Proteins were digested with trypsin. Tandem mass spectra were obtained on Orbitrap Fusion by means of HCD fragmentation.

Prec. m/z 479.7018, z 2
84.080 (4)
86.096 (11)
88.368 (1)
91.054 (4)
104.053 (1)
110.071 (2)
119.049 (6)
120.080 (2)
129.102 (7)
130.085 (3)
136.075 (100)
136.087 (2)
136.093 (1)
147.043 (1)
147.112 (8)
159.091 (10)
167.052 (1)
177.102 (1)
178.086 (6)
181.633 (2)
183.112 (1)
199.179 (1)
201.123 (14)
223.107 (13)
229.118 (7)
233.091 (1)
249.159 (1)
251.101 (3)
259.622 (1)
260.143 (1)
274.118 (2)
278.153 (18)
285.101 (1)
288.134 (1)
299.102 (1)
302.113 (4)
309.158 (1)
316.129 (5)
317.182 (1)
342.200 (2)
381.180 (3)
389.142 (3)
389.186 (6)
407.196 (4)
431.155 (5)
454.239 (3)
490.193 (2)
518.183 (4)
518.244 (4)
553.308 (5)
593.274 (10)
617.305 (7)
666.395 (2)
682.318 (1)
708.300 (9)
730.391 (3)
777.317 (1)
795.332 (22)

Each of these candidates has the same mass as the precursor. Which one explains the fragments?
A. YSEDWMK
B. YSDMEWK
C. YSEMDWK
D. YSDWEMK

The answer is D. b and y ion matches: 5 for A, 5 for B, 4 for C and 7 for D.

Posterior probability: 99%
Annotation: 84.080: imm. K-17; 104.053: imm. M; 129.102: y1-18; 130.085: y1-17; 136.075: imm. Y; 147.112: y1; 159.091: imm. W; 223.107: a2; 233.091: b2-18; 251.101: b2; 260.143: y2-18; 274.118: internal DW-28; 278.153: y2; 288.134: y4-18^2; 302.113: internal DW; 316.129: internal WE; 389.142: internal SDW; 389.186: y3-18; 407.196: y3; 431.155: internal DWE; 518.183: internal SDWE; 593.274: y4; 708.300: y5; 777.317: y6-18; 795.332: y6